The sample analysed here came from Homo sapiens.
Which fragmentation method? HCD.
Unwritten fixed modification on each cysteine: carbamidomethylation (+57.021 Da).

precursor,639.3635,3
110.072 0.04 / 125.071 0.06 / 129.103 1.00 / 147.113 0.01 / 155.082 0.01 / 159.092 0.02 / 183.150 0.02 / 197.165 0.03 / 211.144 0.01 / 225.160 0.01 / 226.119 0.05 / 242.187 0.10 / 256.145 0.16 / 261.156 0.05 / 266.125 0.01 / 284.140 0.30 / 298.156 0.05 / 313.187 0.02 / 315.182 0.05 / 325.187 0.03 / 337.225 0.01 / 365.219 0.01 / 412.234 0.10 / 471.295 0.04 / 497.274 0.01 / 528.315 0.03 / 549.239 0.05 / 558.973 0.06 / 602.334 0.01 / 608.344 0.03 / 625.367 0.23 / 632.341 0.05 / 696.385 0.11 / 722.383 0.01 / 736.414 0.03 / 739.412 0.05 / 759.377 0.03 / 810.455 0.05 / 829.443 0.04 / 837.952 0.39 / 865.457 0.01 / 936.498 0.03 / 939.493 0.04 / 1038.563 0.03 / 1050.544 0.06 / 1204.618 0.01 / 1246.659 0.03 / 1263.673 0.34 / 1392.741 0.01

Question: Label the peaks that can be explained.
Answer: 129.103 y1-H2O, 147.113 y1, 155.082 internal-PG, 159.092 imm W, 183.150 internal-PL-CO, 211.144 internal-PL, 225.160 b2-NH3, 226.119 internal-PQ, 242.187 b2, 256.145 y5-NH3++, 261.156 y2, 284.140 internal-PW, 313.187 y6++, 315.182 internal-WK, 325.187 internal-PQV, 365.219 internal-PGPL, 412.234 internal-KPW, 471.295 y4, 528.315 y5, 558.973 y15+++, 608.344 y6-NH3, 625.367 y6, 632.341 y12++, 696.385 y13++, 722.383 y7-NH3, 736.414 internal-PWKPQV, 739.412 y7, 810.455 y8, 829.443 y15-NH3++, 837.952 y15++, 939.493 y9, 1038.563 y10, 1263.673 y12

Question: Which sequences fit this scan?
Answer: LKPWKPQVEANPGPLNK
Certainty: 0.99